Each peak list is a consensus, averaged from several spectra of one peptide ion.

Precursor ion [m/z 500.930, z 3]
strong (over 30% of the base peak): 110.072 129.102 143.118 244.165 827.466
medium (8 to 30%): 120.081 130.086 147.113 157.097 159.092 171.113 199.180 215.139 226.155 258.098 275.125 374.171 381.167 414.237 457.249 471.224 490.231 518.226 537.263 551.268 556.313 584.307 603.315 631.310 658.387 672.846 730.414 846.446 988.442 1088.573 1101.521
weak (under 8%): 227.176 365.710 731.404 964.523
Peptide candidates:
1. (carb)-LGWHHPPFEIPK (almost certain)
Formula: C73H101N19O16 | Theoretical neutral mass: 1499.7674 Da | Matched intensity: 70% | Protein's organism: Escherichia coli | Residues the ladder does not order: G2-H4, P7-I10
Assigned peaks: 110.072 (immonium H), 120.081 (immonium F), 129.102 (a1), 130.086 (y1-NH3), 147.113 (y1), 157.097 (b1), 159.092 (immonium W), 226.155 (y2-H2O), 244.165 (y2), 275.125 (int. HH), 365.710 (y6²⁺), 374.171 (int. PFE), 381.167 (int. GWH), 414.237 (y7²⁺), 471.224 (int. PPFE), 518.226 (int. GWHH), 537.263 (b4), 584.307 (int. PPFEI), 672.846 (y11²⁺), 730.414 (y6), 827.466 (y7), 964.523 (y8)

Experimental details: Taxonomy: Escherichia coli. Note that fragmentation was by HCD.